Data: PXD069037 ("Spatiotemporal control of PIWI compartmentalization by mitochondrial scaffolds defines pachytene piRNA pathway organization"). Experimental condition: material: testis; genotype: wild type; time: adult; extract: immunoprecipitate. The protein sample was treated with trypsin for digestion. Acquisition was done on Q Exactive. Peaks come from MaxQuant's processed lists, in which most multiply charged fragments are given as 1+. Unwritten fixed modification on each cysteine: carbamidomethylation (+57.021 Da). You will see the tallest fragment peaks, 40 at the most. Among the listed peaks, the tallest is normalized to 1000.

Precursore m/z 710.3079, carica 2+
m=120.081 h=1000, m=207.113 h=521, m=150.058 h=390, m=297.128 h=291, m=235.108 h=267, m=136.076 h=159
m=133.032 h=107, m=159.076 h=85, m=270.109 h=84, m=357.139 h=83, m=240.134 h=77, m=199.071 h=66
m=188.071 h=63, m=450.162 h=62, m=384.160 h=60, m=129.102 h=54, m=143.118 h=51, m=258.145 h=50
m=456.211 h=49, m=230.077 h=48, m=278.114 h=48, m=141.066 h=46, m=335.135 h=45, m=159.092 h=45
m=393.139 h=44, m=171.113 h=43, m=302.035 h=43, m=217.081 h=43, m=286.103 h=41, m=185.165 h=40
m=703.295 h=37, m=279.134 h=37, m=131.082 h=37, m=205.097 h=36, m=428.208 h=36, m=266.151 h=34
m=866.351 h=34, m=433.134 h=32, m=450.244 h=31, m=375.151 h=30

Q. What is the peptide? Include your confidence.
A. {"ASESVDNYGISFM": 0.99}

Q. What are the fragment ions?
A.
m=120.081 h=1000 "imm F", m=207.113 h=521 "internal SF-CO", m=150.058 h=390 "y1", m=297.128 h=291 "y2", m=235.108 h=267 "internal SF", m=136.076 h=159 "imm Y"
m=133.032 h=107 "?", m=159.076 h=85 "b2", m=270.109 h=84 "b3-H2O", m=357.139 h=83 "b4-H2O", m=240.134 h=77 "internal GIS-H2O", m=199.071 h=66 "internal SE-H2O"
m=188.071 h=63 "?", m=450.162 h=62 "internal DNYG", m=384.160 h=60 "y3", m=129.102 h=54 "?", m=143.118 h=51 "internal GI-CO", m=258.145 h=50 "internal GIS"
m=456.211 h=49 "b5-H2O", m=230.077 h=48 "internal DN", m=278.114 h=48 "internal NY", m=141.066 h=46 "b2-H2O", m=335.135 h=45 "internal NYG", m=159.092 h=45 "?"
m=393.139 h=44 "internal DNY", m=171.113 h=43 "internal GI", m=302.035 h=43 "?", m=217.081 h=43 "internal SE", m=286.103 h=41 "?", m=185.165 h=40 "?"
m=703.295 h=37 "b7", m=279.134 h=37 "?", m=131.082 h=37 "a2", m=205.097 h=36 "?", m=428.208 h=36 "?", m=266.151 h=34 "?"
m=866.351 h=34 "b8", m=433.134 h=32 "?", m=450.244 h=31 "?", m=375.151 h=30 "b4"

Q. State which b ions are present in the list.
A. b2, b4, b7 and b8.

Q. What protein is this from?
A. Ig kappa chain V-III region PC 2880/PC 1229 (P01654), residues 25 to 37; the same sequence is also encoded elsewhere (other genes: 3).

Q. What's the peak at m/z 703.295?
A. Identity of m/z 703.295: b7 - the first 7 residues (ASESVDN), charge 1+.

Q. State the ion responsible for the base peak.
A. The signal at m/z 120.081 is annotated imm F: the immonium ion of phenylalanine.